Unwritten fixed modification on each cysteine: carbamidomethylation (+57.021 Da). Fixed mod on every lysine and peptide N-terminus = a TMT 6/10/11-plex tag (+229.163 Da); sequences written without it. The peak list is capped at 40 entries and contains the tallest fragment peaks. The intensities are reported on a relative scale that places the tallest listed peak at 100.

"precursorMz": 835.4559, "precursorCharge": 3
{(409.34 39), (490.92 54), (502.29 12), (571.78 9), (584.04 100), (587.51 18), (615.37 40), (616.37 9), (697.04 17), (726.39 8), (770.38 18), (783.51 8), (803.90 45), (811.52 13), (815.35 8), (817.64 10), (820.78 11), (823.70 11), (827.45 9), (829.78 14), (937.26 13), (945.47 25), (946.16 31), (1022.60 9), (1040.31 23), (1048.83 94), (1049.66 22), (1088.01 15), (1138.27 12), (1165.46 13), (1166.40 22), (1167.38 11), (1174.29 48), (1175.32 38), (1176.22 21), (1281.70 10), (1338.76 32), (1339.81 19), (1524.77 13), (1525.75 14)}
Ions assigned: y3 +FSR (409.34), y6^2 +VKD (490.92), y8^2 +AD (584.04), y9 +D (1281.70), y11^2 +GI (726.39), y15^2 (945.47), y18^2 +NGL (1088.01), b3 +TNG (502.29), b4 +L (615.37), b6 +PV (811.52), b11 (1338.76), b13 +AD (1524.77), b16^2 +VKD (1048.83), b18^2 +FS (1165.46), y12^2 or a6 (783.51), precursor-18^3 (829.78), b4 M+1 (616.37), b11 M+1 (1339.81), b13 M+1 (1525.75)
Candidates:
- TNGLPVQNGIDADVKDFSR, very strong
Formula: C103[13C]8H180N28[15N]2O35
Precursor mass error: +0.9 ppm
Cleavages seen: 10 of 18
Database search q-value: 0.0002
Order not shown by the fragments: N2-G3, P5-V6, Q7-N8, G9-I10, A12-D13, V14-D16, F17-S18

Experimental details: The origin of the sample is Homo sapiens. The proteins underwent trypsin digestion. Spectra from Orbitrap Fusion Lumos, fragmentation method CID. Fragment tolerance: 0.5 m/z.